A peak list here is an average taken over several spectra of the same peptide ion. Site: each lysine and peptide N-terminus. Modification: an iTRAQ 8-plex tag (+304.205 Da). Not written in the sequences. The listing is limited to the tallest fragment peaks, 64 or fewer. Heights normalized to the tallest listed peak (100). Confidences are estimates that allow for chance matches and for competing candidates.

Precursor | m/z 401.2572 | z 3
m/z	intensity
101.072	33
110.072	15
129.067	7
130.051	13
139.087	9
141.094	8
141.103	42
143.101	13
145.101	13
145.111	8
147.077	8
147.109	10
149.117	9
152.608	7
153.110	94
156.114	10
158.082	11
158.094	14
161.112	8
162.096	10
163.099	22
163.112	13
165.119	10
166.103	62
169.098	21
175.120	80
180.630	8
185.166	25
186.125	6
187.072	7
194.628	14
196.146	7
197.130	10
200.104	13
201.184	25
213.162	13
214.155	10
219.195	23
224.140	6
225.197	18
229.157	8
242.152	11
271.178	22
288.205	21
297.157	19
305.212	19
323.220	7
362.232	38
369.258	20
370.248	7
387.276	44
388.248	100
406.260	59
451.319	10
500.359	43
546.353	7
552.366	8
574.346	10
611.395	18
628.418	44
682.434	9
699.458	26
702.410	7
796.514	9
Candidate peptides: {"TPAQIVIR": "99%"}
Modifications: only the fixed ones | Formula: C47[13C]7H96N15[15N]O14 | Matched intensity: 39% | Backbone bonds with an ion: 7 of 7 | From protein: Methylglyoxal reductase DkgA (dkgA, Q46857) | Residues: 212-219 | Protein's organism: Escherichia coli
Assignments: [(175.120, "y1"), (288.205, "y2"), (387.276, "y3"), (500.359, "y4"), (628.418, "y5"), (699.458, "y6"), (796.514, "y7"), (406.260, "b1"), (574.346, "b3"), (702.410, "b4"), (158.094, "y1-NH3"), (271.178, "y2-NH3"), (369.258, "y3-H2O"), (370.248, "y3-NH3"), (611.395, "y5-NH3"), (682.434, "y6-NH3"), (546.353, "a3"), (297.157, "int(PAQ)"), (101.072, "immonium Q"), (305.212, "intact tag")]

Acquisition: Derived from Escherichia coli. Precursor fragmentation: HCD.